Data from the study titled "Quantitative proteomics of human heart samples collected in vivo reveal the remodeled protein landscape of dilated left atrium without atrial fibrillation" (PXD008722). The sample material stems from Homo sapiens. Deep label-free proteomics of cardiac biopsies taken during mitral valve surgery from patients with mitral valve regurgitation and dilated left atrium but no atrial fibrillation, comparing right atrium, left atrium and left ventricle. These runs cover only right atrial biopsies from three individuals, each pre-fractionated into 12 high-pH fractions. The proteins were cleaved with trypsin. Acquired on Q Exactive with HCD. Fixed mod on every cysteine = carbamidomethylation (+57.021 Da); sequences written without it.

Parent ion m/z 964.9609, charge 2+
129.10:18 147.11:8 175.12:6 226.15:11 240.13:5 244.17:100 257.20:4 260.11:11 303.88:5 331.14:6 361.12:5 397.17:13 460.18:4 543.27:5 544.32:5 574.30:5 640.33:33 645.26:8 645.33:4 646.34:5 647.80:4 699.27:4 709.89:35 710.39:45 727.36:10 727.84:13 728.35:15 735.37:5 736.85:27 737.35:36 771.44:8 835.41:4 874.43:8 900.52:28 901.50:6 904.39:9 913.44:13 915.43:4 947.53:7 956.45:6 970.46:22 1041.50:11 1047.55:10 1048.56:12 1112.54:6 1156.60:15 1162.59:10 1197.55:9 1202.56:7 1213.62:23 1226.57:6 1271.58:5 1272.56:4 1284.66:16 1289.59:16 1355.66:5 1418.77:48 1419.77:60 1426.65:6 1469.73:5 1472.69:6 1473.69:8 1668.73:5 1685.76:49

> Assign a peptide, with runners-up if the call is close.
VCAENAAGPGKFSPPSDPK
Match probability: 99%

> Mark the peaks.
  147.11 y1
  244.17 y2
  543.27 y5
  640.33 y6
  727.36 y7
  874.43 y8
  1156.60 y11
  1213.62 y12
  1284.66 y13
  1469.73 y15
  735.37 y15²⁺
  835.41 y17²⁺
  915.43 y18²⁺
  260.11 b2
  331.14 b3
  460.18 b4
  645.26 b6
  1202.56 b12
  1289.59 b13
  1685.76 b17
  129.10 y1-H2O
  226.15 y2-H2O
  699.27 b7-NH3
  1271.58 b13-H2O
  1272.56 b13-NH3
  1668.73 b17-NH3
  956.45 precursor-NH3²⁺
  361.12 int(CAE)
  397.17 int(PPSD)